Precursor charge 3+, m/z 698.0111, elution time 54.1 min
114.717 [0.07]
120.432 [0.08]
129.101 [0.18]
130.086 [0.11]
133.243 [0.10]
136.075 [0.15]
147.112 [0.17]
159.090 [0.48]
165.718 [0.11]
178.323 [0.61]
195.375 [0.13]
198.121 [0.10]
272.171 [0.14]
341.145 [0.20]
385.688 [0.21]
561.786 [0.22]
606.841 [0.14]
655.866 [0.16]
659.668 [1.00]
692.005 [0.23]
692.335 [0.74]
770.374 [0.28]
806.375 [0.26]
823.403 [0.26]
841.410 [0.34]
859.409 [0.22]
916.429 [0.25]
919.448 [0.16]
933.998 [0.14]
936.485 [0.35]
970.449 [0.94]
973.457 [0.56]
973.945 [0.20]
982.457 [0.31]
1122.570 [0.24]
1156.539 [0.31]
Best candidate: DRLNAEAAEWIYRENNK
Chance of being right: 0.99
Modified residues: none; Molecular formula: C90H138N28O30; Calculated mass: 2091.0134 Da; Observed mass: 2091.011 Da; Residues the ladder does not order: R2-A7, Y12-E14
Peak labels: 129.101: y1-18; 130.086: y1-17; 136.075: imm. Y; 147.112: y1; 159.090: imm. W; 385.688: b7^2; 561.786: y8^2; 659.668: y16^3; 692.005: parent-18^3; 692.335: parent-17^3; 770.374: b7; 806.375: y6-17; 823.403: y6; 841.410: b8; 859.409: b14^2; 916.429: b15^2; 919.448: y7-17; 936.485: y7; 970.449: b9; 973.457: b16^2; 1122.570: y8; 1156.539: b10

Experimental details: The study's record names Yarrowia lipolytica and Rhodotorula toruloides. Recorded for this sample: strain: IFO0880; material: cells; method: label-free data-dependent acquisition, Orbitrap Fusion Lumos. Protease for the digest: trypsin. Fragmentation method: HCD.